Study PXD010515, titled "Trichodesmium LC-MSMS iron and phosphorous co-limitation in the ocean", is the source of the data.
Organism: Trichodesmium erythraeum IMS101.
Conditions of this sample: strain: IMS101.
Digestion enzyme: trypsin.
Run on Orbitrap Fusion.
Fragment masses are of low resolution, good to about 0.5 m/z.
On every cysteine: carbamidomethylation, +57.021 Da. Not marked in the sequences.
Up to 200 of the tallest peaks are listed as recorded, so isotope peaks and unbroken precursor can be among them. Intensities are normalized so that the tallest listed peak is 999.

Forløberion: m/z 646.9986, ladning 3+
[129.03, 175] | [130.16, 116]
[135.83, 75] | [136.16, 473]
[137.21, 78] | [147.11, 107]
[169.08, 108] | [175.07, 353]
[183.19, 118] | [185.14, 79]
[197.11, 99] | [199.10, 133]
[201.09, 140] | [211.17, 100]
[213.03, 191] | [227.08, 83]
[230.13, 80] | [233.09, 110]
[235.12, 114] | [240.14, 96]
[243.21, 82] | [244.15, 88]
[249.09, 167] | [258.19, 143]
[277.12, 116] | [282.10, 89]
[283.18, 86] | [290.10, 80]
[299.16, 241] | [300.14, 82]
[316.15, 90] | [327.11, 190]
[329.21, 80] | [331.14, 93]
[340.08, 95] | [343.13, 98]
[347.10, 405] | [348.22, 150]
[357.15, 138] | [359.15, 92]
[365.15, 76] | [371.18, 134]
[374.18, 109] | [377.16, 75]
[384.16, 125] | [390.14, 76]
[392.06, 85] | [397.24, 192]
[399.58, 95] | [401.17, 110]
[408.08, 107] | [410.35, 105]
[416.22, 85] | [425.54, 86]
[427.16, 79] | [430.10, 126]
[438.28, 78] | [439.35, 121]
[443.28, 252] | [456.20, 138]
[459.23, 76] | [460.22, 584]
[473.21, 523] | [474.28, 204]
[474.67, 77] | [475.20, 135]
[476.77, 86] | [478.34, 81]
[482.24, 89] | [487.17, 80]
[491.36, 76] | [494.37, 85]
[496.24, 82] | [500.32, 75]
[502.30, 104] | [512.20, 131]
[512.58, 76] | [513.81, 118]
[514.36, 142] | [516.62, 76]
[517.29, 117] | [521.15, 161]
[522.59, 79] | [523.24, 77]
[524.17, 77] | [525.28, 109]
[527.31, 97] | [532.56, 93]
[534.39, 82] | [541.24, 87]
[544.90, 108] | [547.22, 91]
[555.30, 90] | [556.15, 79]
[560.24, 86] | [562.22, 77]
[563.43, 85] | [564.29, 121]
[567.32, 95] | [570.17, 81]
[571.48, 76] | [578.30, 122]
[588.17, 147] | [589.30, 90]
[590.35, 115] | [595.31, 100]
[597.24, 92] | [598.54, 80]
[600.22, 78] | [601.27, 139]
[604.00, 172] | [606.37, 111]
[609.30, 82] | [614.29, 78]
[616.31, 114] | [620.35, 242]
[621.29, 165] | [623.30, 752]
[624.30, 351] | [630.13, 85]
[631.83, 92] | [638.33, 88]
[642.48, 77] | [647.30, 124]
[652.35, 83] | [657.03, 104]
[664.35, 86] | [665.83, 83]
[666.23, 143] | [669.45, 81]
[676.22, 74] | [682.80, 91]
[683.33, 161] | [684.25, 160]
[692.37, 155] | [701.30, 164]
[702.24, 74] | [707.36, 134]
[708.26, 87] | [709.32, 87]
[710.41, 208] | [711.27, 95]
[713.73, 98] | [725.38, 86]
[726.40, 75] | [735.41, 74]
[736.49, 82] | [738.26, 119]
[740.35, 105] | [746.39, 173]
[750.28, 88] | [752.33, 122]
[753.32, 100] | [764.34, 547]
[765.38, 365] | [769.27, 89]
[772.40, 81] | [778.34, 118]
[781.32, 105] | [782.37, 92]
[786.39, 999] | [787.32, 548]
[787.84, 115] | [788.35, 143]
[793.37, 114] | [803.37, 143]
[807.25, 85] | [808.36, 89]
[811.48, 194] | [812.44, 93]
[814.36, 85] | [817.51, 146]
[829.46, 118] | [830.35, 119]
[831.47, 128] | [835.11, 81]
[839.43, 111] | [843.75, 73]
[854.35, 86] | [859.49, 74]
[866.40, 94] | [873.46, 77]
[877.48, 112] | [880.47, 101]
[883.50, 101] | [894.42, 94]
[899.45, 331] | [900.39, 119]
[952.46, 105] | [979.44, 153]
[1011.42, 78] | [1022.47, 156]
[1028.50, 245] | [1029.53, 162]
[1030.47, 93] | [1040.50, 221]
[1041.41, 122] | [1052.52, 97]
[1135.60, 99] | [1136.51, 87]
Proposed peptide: EKLENSPLEIYYLGDR - firm, 99%
Modifications: none
Formula: C87H135N21O29
Precursor mass error: +0.3 ppm
Explained intensity: 27%
Neutral mass: 1937.974 Da
Fragment matches: 175.07: y1 | 290.10: y2 | 347.10: y3 | 460.22: y4 | 623.30: y5 | 786.39: y6 | 899.45: y7 | 1028.50: y8 | 571.48: y9++ | 258.19: b2 | 371.18: b3 | 500.32: b4 | 614.29: b5 | 701.30: b6 | 456.20: b8++ | 1040.50: b9 | 740.35: b12++ | 329.21: y3-H2O | 1011.42: y8-NH3 | 240.14: b2-H2O | 482.24: b4-H2O | 683.33: b6-H2O | 230.13: a2 | 136.16: Y immonium | 624.30: y5 isotope | 702.24: b6 isotope | 787.32: y6 isotope | 900.39: y7 isotope | 1029.53: y8 isotope | 1041.41: b9 isotope